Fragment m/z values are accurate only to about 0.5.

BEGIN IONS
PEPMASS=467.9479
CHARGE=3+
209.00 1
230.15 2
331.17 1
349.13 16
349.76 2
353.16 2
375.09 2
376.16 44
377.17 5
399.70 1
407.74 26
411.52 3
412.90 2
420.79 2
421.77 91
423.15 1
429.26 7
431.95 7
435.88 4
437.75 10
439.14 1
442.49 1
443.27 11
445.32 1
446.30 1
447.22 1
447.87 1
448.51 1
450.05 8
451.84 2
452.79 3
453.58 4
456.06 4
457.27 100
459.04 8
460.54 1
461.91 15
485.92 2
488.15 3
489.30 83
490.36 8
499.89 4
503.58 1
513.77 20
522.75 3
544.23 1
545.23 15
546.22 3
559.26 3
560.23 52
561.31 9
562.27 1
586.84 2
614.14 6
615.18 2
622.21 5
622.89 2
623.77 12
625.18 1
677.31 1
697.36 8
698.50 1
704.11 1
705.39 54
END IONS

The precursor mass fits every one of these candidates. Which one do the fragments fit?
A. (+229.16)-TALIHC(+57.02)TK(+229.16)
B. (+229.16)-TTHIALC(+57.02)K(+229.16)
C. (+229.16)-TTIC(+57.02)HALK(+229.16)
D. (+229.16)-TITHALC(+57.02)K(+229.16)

Best fit: C
b and y ions matched: 3 for A, 6 for B, 14 for C and 6 for D.

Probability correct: 99%
Peak annotations:
349.13 → y4^2
376.16 → y1
377.17 → y1 isotope
421.77 → b5^2
429.26 → y5^2
457.27 → b6^2
461.91 → p-H2O^3
485.92 → y6^2
489.30 → y2
490.36 → y2 isotope
513.77 → b7^2
545.23 → b3
546.22 → b3 isotope
560.23 → y3
561.31 → y3 isotope
697.36 → y4
698.50 → y4 isotope
705.39 → b4